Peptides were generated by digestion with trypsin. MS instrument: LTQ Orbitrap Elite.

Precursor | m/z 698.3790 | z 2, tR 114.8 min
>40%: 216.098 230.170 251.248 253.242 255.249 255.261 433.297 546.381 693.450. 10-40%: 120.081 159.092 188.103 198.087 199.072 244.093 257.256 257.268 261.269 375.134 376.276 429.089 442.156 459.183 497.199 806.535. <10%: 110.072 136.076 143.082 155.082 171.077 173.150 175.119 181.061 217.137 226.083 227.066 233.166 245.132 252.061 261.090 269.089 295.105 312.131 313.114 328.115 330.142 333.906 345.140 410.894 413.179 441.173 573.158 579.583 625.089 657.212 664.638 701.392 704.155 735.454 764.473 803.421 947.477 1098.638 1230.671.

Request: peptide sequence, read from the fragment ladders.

Precursor neutral mass is 1394.743 Da (m/z 698.3790, charge state 2+).

Stepping through the y ions from the C-terminus, beginning from water plus a proton (19.018):
y1 376.276: +357.258 = K(+229.16)
y2 433.297: +57.021 = G
y3 546.381: +113.084 = L/I
y4 693.450: +147.069 = F
y5 806.535: +113.085 = L/I
Gap between the last y ion and the whole peptide (MH+): 589.22 = an open gap

b ions in order from the N-terminus, measured from a proton (1.007):
b2 216.098: +215.091 = perhaps N + T, or Q + S (order unknown)
b3 330.142: +114.044 = N
b4 459.183: +129.041 = E

Between the cleavages of b 459.183 and y 806.535, by the precursor mass: 131.04 = M

The steps fix [215.091 Da]NEMLFLGK[TMT6plex], where a mass stands for residues that they leave open. Any L could be I.

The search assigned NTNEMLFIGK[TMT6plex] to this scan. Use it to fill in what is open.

NT weighs 215.091, for the gap of 215.091.
The whole peptide comes to 1394.743 Da, against 1394.743 measured.

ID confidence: very high, 99%
Annotated peaks:
120.081: immonium F
188.103: a(2)
198.087: b(2)-H2O
199.072: b(2)-NH3
216.098: b(2)
230.170: tag ion
312.131: b(3)-H2O
313.114: b(3)-NH3
330.142: b(3)
345.140: internal-TNE
375.134: internal-NEM
376.276: y(1)
433.297: y(2)
441.173: b(4)-H2O
442.156: b(4)-NH3
459.183: b(4)
546.381: y(3)
693.450: y(4)
806.535: y(5)